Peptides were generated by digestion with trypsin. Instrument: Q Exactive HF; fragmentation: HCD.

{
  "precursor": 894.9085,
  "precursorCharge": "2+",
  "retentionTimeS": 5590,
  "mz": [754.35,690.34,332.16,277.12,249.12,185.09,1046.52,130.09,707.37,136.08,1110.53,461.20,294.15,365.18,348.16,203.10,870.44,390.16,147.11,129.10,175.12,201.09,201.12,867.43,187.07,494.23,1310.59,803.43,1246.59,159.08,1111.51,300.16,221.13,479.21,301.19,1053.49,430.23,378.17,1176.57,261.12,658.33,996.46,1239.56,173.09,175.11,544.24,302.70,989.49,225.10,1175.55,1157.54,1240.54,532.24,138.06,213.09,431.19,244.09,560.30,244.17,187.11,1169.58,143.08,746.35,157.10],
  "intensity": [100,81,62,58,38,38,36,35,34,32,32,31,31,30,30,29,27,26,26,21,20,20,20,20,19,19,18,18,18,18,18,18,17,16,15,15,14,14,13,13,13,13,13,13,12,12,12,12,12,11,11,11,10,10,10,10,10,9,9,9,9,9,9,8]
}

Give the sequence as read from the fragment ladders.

Precursor neutral mass is 1787.802 Da (m/z 894.9085, charge state 2+).

Beginning at water plus a proton (19.018), read the y ions from the C-terminus:
y1 147.11: +128.09 = K
y2 294.15: +147.04 = M(+15.99)
y3 365.18: +71.03 = A
y4 494.23: +129.05 = E
y6 754.35: +260.12 = possibly L/I + M(+15.99), or P + Y
y7 867.43: +113.08 = L/I
y8 996.46: +129.03 = E
y9 1053.49: +57.03 = G
y10 1110.53: +57.04 = G
y11 1239.56: +129.03 = E
y12 1310.59: +71.03 = A
Spacing between the final y ion and MH+: 478.22 = a stretch of undetermined residues

b ions: N-terminus first, starting mass one proton (1.007):
b2 203.10: +202.09 = possibly A + M, or T + T
b4 479.21: +276.11 = possibly E + F

The steps fix [202.09][276.11]AEGGEL[260.12]EAM[Oxidation]K, where a mass stands for residues that they leave open. Leu and Ile weigh the same, so both are written L.

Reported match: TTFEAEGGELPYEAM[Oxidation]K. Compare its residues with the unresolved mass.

Gap 202.09 -> TT (202.095)
Gap 276.11 -> FE (276.111)
Gap 260.12 -> PY (260.116)
The whole peptide comes to 1787.792 Da, against 1787.802 measured.

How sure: 99%
Assignments:
y1: 147.11
y2: 294.15
y3: 365.18
y4: 494.23
y6: 754.35
y7: 867.43
y8: 996.46
y9: 1053.49
y10: 1110.53
y11: 1239.56
y12: 1310.59
b2: 203.10
b4: 479.21
y1-H2O: 129.10
y1-NH3: 130.09
y2-NH3: 277.12
y3-CH4SO: 301.19
y3-NH3: 348.16
y4-CH4SO: 430.23
y6-CH4SO: 690.34
y7-CH4SO: 803.43
y9-CH4SO: 989.49
y10-CH4SO: 1046.52
y12-CH4SO: 1246.59
b2-H2O: 185.09
b3-H2O: 332.16
b4-H2O: 461.20
b5-H2O: 532.24
a2: 175.11
internal EG-CO: 159.08
internal EA-CO: 173.09
internal EG: 187.07
internal EA: 201.09
internal TF-CO: 221.13
internal EGG: 244.09
internal TF: 249.12
internal PY: 261.12
internal GEL: 300.16
internal TFE: 378.17
internal PYE: 390.16
Imm-Y: 136.08